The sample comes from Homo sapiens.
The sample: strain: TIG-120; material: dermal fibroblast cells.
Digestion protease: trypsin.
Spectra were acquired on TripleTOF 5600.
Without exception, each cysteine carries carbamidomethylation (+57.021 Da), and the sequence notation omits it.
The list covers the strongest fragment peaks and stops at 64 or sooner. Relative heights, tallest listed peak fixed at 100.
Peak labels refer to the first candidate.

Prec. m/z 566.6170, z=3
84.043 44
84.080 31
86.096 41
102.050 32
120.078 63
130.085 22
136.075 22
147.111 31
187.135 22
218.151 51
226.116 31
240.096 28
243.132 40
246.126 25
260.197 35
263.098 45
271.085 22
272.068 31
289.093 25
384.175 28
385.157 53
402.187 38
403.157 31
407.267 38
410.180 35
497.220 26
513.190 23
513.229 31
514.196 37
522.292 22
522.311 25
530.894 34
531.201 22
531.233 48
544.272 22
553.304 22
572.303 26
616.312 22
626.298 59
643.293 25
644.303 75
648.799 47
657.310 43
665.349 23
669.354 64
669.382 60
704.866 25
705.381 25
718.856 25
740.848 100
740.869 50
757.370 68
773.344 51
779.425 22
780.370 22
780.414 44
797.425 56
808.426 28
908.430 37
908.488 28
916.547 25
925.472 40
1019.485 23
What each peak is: 147.111 (y1+) | 260.197 (y2+) | 407.267 (y3+) | 522.292 (y4+) | 669.354 (y5+) | 797.425 (y6+) | 925.472 (y7+) | 705.381 (y11++) | 289.093 (b2+) | 402.187 (b3+) | 531.233 (b4+) | 644.303 (b5+) | 773.344 (b6+) | 130.085 (y1-NH3+) | 271.085 (b2-H2O+) | 272.068 (b2-NH3+) | 384.175 (b3-H2O+) | 385.157 (b3-NH3+) | 514.196 (b4-NH3+) | 626.298 (b5-H2O+) | 616.312 (a5+) | 84.080 (K-NH3 immonium) | 86.096 (L/I immonium) | 120.078 (F immonium)
Peptide: QCIELEQQFDFLK
Estimated probability: 99%
Close rivals: nothing close
Chemical formula: C76H116N18O24S | Error: +9.5 ppm | Intensity explained: 42% | Cleavages seen: 11 of 12 | Protein match: Dr1-associated corepressor (DRAP1, Q14919) | Protein positions: 72-84 | Taxon: Homo sapiens | Observed mass: 1696.829 Da | Residues the ladder does not order: Q1-C2